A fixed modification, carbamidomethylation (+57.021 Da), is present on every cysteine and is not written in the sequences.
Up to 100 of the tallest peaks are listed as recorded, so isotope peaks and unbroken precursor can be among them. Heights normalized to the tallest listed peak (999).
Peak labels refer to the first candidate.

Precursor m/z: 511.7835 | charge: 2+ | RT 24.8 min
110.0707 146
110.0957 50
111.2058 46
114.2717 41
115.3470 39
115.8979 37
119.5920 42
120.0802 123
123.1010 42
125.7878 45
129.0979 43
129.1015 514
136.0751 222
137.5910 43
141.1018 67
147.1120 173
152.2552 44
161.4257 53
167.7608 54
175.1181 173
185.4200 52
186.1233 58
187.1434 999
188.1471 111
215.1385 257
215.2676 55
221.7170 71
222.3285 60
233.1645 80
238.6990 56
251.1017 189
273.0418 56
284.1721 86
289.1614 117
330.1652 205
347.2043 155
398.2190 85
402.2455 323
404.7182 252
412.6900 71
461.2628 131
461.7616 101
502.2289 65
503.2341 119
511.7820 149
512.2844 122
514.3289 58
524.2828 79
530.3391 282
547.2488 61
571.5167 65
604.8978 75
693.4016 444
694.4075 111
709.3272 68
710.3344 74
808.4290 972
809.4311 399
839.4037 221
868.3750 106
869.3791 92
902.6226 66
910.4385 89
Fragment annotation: y1 +R 175.1181; y2 +N 289.1614; y3 +I 402.2455; y4 +K 530.3391; y5 +Y 693.4016; y5++ 347.2043; y6 +D 808.4290; y6++ 404.7182; y7++ +L 461.2628; b2 +TL 215.1385; b3 +D 330.1652; a2 187.1434; parent++ 511.7820; Y immonium 136.0751; a2 13C 188.1471; y7++ 13C 461.7616; parent++ 13C 512.2844; y5 13C 694.4075; y6 13C 809.4311
Leading candidate: TLDYKINR [firm, 99%]
Modifications: none | Formula: C45H75N13O14 | Calculated monoisotopic mass: 1021.5556 Da | Precursor mass error: -3.1 ppm | Backbone bonds with an ion: 7 of 7 | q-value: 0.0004

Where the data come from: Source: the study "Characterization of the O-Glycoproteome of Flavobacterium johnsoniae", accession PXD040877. Taxon: Flavobacterium johnsoniae UW101. The sample: strain: UW101; extract: SDS-PAGE gel bands, trypsin digest. The proteins were cleaved with trypsin. Instrument of acquisition: Orbitrap Fusion Lumos.